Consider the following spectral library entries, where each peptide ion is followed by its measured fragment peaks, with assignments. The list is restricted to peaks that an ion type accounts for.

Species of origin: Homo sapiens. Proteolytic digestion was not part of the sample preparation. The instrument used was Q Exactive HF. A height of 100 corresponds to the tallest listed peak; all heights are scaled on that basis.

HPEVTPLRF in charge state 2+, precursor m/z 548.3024
84.0452,"8" [imm. E-H2O] 86.0972,"67" [imm. L/I] 102.0557,"6" [imm. E] 110.0719,"69" [imm. H] 120.0812,"30" [imm. F] 166.0869,"6" [y1+]
235.1197,"27" [b2+] 326.1708,"6" [PEV internal] 346.1501,"9" [b3-H2O+] 465.7616,"19" [b8++] 532.3261,"6" [y4+] 633.3731,"9" [y5+]
732.4438,"22" [y6+] 861.4794,"15" [y7+] 958.5377,"100" [y8+] 1095.5963,"38" [p+]
How sure: 0.99

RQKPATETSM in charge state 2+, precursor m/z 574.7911
84.0449,"3" [imm. E-H2O] 84.0813,"3" [imm. K-NH3] 102.0554,"2" [imm. E] 104.0534,"2" [imm. M] 150.0583,"6" [y1+] 219.0804,"1" [y2-H2O+]
237.0901,"10" [y2+] 252.1344,"3" [PAT-H2O internal] 270.1449,"2" [PAT internal] 285.1675,"3" [b2+] 332.6987,"3" [b6-H2O++] 338.1381,"3" [y3+]
341.7039,"2" [b6++] 397.2198,"3" [b7-H2O++] 413.2618,"8" [b3+] 581.3513,"6" [b5+] 664.3910,"3" [b6-H2O+] 682.3987,"4" [b6+]
736.3136,"3" [y7+] 783.4467,"2" [a7+] 811.4425,"21" [b7+] 894.4791,"20" [b8-H2O+] 912.4870,"17" [b8+] 981.5107,"15" [b9-H2O+]
999.5167,"12" [b9+] 1148.5725,"100" [p+]
How sure: 0.99